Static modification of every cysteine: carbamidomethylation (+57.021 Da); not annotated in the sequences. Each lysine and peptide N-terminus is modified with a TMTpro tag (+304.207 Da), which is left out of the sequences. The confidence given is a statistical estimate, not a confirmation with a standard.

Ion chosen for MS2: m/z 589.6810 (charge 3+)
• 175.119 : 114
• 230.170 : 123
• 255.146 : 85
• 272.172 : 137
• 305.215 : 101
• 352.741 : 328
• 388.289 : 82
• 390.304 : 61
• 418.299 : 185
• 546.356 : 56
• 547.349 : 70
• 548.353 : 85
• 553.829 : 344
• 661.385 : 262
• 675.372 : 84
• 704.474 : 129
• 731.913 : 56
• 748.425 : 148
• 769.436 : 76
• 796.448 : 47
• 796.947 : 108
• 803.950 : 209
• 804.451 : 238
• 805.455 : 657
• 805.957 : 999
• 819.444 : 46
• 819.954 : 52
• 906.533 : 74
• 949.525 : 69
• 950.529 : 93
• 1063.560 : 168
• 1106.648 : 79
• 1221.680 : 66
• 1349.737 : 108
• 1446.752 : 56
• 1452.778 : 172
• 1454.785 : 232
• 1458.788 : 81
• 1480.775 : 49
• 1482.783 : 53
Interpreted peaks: y1+ +R = 175.12, y2+ +P = 272.17, y3+ +K = 704.47, y3++ = 352.74, y5+ +SD = 906.53, y7+ +SL = 1106.65, y7++ = 553.83, y8+ +D = 1221.68, y9+ +Q = 1349.74, y9++ = 675.37, b1+ +I = 418.30, b2+ +Q = 546.36, b3+ +D = 661.39, b7+ = 1063.56, y2-NH3+ = 255.15, a1+ = 390.30, intact tag = 305.22
Likeliest peptide: IQDSLSDKPR
Confidence: 0.99
Formula: C64[13C]14H133N17[15N]4O24
Calculated monoisotopic mass: 1766.0183 Da
Error: +1.6 ppm
Bond coverage: 7 of 9
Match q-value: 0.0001
Protein: Serum paraoxonase/lactonase 3 (Pon3, Q62087)
Measured neutral mass: 1766.021 Da

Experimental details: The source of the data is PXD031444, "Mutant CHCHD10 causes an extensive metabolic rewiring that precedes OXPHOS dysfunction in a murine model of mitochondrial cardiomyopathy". This sample is of Mus musculus origin. The protein sample was treated with trypsin for digestion. These are HCD spectra acquired on Orbitrap Fusion Lumos.